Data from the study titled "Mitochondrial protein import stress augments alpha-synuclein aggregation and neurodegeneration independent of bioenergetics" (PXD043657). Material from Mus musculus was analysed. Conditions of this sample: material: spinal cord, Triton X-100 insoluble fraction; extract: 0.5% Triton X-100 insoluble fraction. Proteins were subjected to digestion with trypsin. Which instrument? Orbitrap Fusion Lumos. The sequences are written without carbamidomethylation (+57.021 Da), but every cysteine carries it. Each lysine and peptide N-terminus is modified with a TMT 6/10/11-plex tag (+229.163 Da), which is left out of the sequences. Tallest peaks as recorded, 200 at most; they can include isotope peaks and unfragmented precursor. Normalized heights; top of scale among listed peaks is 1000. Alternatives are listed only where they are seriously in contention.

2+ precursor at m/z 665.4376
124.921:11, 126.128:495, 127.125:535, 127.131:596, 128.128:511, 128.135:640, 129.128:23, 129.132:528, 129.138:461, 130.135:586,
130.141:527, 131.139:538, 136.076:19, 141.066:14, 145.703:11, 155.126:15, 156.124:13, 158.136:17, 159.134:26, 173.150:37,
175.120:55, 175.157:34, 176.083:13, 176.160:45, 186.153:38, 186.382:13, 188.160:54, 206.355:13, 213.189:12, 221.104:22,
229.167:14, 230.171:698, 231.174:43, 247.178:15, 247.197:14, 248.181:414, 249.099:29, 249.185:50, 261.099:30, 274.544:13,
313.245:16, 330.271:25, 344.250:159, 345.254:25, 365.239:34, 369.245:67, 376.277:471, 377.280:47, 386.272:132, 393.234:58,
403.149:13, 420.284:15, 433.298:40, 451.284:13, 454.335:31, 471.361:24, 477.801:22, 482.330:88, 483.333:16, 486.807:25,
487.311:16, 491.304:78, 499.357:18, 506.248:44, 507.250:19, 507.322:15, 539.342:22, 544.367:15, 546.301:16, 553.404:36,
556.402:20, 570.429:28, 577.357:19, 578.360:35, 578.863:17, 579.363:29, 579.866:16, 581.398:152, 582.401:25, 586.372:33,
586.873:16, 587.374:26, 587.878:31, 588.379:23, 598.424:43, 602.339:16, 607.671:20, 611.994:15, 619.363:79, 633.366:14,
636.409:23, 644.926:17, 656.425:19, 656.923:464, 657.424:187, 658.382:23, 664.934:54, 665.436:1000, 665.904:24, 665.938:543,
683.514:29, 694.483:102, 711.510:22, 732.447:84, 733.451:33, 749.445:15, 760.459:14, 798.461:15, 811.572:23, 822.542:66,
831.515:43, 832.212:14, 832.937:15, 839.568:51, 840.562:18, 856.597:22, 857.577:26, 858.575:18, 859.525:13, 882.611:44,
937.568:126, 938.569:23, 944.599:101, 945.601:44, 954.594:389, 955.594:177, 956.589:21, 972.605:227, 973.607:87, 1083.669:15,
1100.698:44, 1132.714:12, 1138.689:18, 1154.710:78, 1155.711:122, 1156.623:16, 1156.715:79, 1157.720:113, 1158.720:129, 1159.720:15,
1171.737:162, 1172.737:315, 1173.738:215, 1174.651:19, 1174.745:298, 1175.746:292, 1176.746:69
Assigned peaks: 376.28 [y1] | 491.30 [y2] | 619.36 [y3] | 732.45 [y4] | 831.52 [y5] | 944.60 [y6] | 386.27 [b1] | 499.36 [b2] | 598.42 [b3] | 711.51 [b4] | 839.57 [b5] | 420.28 [b5²⁺] | 954.59 [b6] | 477.80 [b6²⁺] | 602.34 [y3-NH3] | 482.33 [b2-NH3] | 581.40 [b3-NH3] | 694.48 [b4-NH3] | 822.54 [b5-NH3] | 937.57 [b6-NH3] | 471.36 [a2] | 570.43 [a3] | 683.51 [a4] | 811.57 [a5] | 656.43 [precursor-H2O²⁺] | 656.92 [precursor-NH3²⁺] | 665.44 [precursor²⁺] | 230.17 [cleaved tag] | 126.13 [reporter ion] | 127.13 [reporter ion] | 127.13 [reporter ion] | 128.13 [reporter ion] | 128.14 [reporter ion] | 129.13 [reporter ion] | 129.13 [reporter ion] | 129.14 [reporter ion] | 130.14 [reporter ion] | 130.14 [reporter ion] | 131.14 [reporter ion] | 231.17 [cleaved tag 13C] | 377.28 [y1 13C] | 483.33 [b2-NH3 13C] | 582.40 [b3-NH3 13C] | 657.42 [precursor-NH3²⁺ 13C] | 665.94 [precursor²⁺ 13C] | 733.45 [y4 13C] | 938.57 [b6-NH3 13C] | 945.60 [y6 13C] | 955.59 [b6 13C] | 956.59 [b6 13C2]
Possible peptides:
* RLVIQDK: 99%
Modifications: only the fixed ones; Formula: C54[13C]8H110N14[15N]2O15; Monoisotopic mass: 1328.8546 Da; Protein match: Large ribosomal subunit protein uL18 (Rpl5, P47962); Position in protein: 35-41; Taxon: Mus musculus; Residues the ladder does not order: none